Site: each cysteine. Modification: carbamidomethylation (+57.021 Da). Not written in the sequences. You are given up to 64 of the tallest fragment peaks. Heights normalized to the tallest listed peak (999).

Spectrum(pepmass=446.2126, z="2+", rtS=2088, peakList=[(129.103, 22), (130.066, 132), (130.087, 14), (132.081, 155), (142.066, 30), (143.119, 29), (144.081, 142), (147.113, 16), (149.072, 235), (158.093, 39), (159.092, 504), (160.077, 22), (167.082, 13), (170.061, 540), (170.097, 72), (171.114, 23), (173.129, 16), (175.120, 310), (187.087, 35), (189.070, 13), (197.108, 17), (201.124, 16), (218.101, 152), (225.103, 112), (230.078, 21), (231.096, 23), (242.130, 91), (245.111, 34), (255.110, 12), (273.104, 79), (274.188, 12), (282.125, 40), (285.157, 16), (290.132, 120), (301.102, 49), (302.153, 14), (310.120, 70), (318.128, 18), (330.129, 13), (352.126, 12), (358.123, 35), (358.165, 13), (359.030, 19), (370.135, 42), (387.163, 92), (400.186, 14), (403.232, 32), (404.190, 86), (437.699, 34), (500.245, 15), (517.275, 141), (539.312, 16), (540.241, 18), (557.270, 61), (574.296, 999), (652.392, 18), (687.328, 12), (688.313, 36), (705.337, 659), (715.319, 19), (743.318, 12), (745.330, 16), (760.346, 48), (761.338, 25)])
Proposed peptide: WMGLNDR (0.99)
Modifications: none
Elemental formula: C38H58N12O11S
Precursor error: +4.2 ppm
Cleavages seen: 5 of 6
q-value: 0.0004
From protein: Gamma-crystallin S (CRYGS, P22914)
Precursor neutral mass: 890.411 Da
Stretches of unproven order: N5-D6
Peak assignments:
574.30  y5
705.34  y6
159.09  Imm-W
175.12  y1
517.28  y4
290.13  a2
387.16  y3-NH3
404.19  y3
557.27  y5-NH3
158.09  y1-NH3
688.31  y6-NH3
437.70  precursor-NH3++
143.12  int GL-CO
171.11  int GL
230.08  int ND
318.13  b2
285.16  int GLN
500.25  y4-NH3
302.15  int MGL
400.19  int GLND
189.07  int MG
687.33  y6-H2O

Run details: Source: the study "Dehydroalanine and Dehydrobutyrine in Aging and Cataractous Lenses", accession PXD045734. The sample originates from Homo sapiens. Sample details: material: lens fiber cells; extract: urea-insoluble fraction; lens region: inner nucleus. The peptides result from digestion with trypsin. Instrument: Q Exactive, HCD.